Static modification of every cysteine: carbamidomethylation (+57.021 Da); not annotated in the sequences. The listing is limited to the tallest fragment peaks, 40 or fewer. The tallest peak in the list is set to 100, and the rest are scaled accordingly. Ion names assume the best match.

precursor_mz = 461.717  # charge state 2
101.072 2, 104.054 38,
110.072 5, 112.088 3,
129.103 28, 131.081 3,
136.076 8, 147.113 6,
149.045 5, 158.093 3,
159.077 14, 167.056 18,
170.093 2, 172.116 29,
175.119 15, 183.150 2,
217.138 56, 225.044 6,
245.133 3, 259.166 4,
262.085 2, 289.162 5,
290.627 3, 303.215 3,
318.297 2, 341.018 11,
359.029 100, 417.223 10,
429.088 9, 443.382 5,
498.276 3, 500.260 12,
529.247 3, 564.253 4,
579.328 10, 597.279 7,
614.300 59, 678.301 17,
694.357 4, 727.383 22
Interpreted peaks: 175.119 (y1 +R) | 289.162 (y2 +N) | 417.223 (y3 +Q) | 564.253 (y4 +M[+15.9949]) | 678.301 (y5 +N) | 245.133 (b2 +ML) | 158.093 (y1-NH3) | 500.260 (y4-CH4SO) | 614.300 (y5-CH4SO) | 727.383 (y6-CH4SO) | 217.138 (a2) | 101.072 (imm Q) | 104.054 (imm M) | 112.088 (imm R-NH3)
Candidates:
1. MLNM[+15.9949]QNR 99%
PTMs: oxidation on M4
Theoretical neutral mass: 921.4161 Da
Cleavages seen: 5 of 6
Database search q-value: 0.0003
Protein match: FprA family A-type flavoprotein (FUT82_13570, A0A0B7GWN0)
Order taken from the database: M1-L2

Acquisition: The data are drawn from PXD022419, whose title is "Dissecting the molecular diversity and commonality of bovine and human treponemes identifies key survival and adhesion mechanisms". Sample conditions: material: cell pellet. The enzyme used for digestion was trypsin. MS used: Q Exactive.